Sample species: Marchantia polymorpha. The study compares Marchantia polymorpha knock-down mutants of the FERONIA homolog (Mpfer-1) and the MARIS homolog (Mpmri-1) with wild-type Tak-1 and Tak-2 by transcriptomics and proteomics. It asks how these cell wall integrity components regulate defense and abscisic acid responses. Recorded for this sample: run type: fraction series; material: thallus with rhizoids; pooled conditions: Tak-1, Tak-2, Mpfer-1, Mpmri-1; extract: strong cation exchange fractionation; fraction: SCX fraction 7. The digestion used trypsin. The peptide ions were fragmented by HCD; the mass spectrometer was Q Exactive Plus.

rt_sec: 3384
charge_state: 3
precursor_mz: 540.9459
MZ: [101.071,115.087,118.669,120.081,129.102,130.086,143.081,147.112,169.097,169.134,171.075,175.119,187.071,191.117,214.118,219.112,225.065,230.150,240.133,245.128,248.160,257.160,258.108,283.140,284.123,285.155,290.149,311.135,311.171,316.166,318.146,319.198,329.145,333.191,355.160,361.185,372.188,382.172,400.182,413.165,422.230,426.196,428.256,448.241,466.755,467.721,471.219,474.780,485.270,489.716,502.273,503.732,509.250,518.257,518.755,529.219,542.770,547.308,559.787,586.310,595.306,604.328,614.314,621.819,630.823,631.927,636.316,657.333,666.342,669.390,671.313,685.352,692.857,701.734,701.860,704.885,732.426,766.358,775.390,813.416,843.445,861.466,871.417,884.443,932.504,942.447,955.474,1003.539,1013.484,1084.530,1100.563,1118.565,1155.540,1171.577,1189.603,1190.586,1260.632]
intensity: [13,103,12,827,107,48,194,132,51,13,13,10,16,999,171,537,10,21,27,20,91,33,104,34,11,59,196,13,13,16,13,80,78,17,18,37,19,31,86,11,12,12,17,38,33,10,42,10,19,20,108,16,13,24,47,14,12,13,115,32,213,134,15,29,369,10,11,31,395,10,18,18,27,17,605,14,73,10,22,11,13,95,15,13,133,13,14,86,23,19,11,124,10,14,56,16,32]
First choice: AFAAAADAAEKGVEATK
How sure: 99%
Next best: none
Formula: C70H113N19O25 | Precursor error: +0.2 ppm | Share of listed intensity explained: 87% | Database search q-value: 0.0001 | Source protein: 3,4-dihydroxy-2-butanone kinase (AXG93_3415s1380, A0A176WEB1) | Protein positions: 530-546 | Organism: Marchantia polymorpha | Precursor neutral mass: 1619.816 Da | Residues whose order the peaks leave open: none
Fragment annotation: 147.112 -> y1, 248.160 -> y2, 319.198 -> y3, 448.241 -> y4, 547.308 -> y5, 604.328 -> y6, 732.426 -> y7, 861.466 -> y8, 932.504 -> y9, 466.755 -> y9^2, 1003.539 -> y10, 502.273 -> y10^2, 1118.565 -> y11, 559.787 -> y11^2, 1189.603 -> y12, 595.306 -> y12^2, 1260.632 -> y13, 630.823 -> y13^2, 666.342 -> y14^2, 701.860 -> y15^2, 775.390 -> y16^2, 219.112 -> b2, 290.149 -> b3, 361.185 -> b4, 509.250 -> b11^2, 129.102 -> y1-H2O, 130.086 -> y1-NH3, 230.150 -> y2-H2O, 422.230 -> y8-H2O^2, 1100.563 -> y11-H2O, 621.819 -> y13-H2O^2, 657.333 -> y14-H2O^2, 692.857 -> y15-H2O^2, 671.313 -> b8-H2O, 191.117 -> a2, 333.191 -> a4, 115.087 -> int AA-CO, 143.081 -> int AA, 187.071 -> int AD, 214.118 -> int AAA, 258.108 -> int AAD, 285.155 -> int AAAA, 329.145 -> int AAAD, 120.081 -> imm. F